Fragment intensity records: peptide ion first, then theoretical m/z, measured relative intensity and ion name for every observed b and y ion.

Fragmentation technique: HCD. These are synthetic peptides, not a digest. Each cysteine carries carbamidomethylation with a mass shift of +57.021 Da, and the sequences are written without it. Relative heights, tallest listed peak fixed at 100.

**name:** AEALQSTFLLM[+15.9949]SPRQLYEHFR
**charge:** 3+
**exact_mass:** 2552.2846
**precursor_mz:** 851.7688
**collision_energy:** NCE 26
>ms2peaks
x=175.119 y=2 y1; x=201.087 y=34 b2; x=272.124 y=66 b3;
x=385.208 y=13 b4; x=459.246 y=3 y3; x=513.267 y=6 b5;
x=588.289 y=1 y4; x=600.299 y=3 b6; x=623.328 y=4 y9^2+;
x=666.844 y=12 y10^2+; x=740.362 y=10 y11^2+; x=796.904 y=22 y12^2+;
x=853.446 y=21 y13^2+; x=926.980 y=30 y14^2+; x=977.504 y=31 y15^2+;
x=1021.020 y=100 y16^2+; x=1085.049 y=82 y17^2+; x=1141.591 y=15 y18^2+;
x=1177.110 y=16 y19^2+; x=1241.631 y=1 y20^2+
$$$$

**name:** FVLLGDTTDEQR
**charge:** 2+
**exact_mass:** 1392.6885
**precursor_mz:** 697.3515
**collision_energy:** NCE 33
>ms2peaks
x=175.119 y=19 y1; x=247.144 y=100 b2; x=303.178 y=12 y2;
x=360.228 y=40 b3; x=432.220 y=15 y3; x=473.312 y=2 b4;
x=517.741 y=2 y9^2+; x=547.247 y=5 y4; x=574.283 y=3 y10^2+;
x=645.361 y=2 b6; x=648.295 y=10 y5; x=749.342 y=24 y6;
x=864.369 y=10 y7; x=921.391 y=98 y8; x=1034.475 y=44 y9;
x=1147.559 y=32 y10
$$$$

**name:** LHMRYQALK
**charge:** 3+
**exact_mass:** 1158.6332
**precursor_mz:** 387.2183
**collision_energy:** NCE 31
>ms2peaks
x=147.113 y=100 y1; x=251.150 y=68 b2; x=260.197 y=21 y2;
x=331.234 y=10 y3; x=389.732 y=6 y6^2+; x=415.211 y=45 b6^2+;
x=450.729 y=45 b7^2+; x=455.252 y=63 y7^2+; x=523.782 y=63 y8^2+;
x=701.355 y=7 b5; x=829.414 y=6 b6; x=900.451 y=33 b7;
x=909.497 y=9 y7
$$$$

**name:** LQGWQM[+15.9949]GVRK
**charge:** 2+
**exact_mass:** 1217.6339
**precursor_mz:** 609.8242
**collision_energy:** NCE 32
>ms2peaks
x=147.113 y=2 y1; x=242.150 y=46 b2; x=299.171 y=17 b3;
x=303.214 y=11 y2; x=367.703 y=2 y6^2+; x=402.282 y=1 y3;
x=459.304 y=14 y4; x=460.742 y=4 y7^2+; x=485.251 y=3 b4;
x=489.253 y=29 y8^2+; x=536.771 y=3 b9^2+; x=553.282 y=23 y9^2+;
x=606.339 y=16 y5; x=613.309 y=2 b5; x=734.398 y=23 y6;
x=920.477 y=11 y7; x=977.499 y=100 y8; x=1072.536 y=1 b9;
x=1105.557 y=4 y9
$$$$